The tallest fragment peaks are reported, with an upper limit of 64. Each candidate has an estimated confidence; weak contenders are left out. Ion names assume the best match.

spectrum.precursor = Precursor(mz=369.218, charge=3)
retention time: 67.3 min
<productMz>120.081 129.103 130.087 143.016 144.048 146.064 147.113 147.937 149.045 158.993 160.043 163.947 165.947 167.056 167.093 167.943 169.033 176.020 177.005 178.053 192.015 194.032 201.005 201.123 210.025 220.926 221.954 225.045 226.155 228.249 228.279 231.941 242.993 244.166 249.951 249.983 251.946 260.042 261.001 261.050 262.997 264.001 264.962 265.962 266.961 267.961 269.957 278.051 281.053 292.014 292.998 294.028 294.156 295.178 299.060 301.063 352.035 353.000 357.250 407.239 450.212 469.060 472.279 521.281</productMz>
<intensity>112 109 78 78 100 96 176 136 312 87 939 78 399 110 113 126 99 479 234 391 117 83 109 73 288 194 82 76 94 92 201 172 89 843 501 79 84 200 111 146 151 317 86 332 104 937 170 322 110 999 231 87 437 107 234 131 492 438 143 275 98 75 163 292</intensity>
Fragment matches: {"147.113": "y1 +K", "244.166": "y2 +P", "357.250": "y3 +L", "472.279": "y4 +D", "294.156": "b2 +(cam)-VH", "407.239": "b3 +L", "521.281": "b4 +N", "130.087": "y1-NH3", "226.155": "y2-H2O", "129.103": "a1"}
Best match: (cam)-VHLNIDLPK
Match probability: 45%
Competing matches: VH(cam)LNIDLPK 30%
The site of the modification is ambiguous.
Neutral mass: 1104.632 Da

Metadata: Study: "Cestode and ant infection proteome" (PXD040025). The sample was prepared from Temnothorax nylanderi. Protease used: trypsin. Spectra were acquired by HCD fragmentation; the instrument was Q Exactive HF.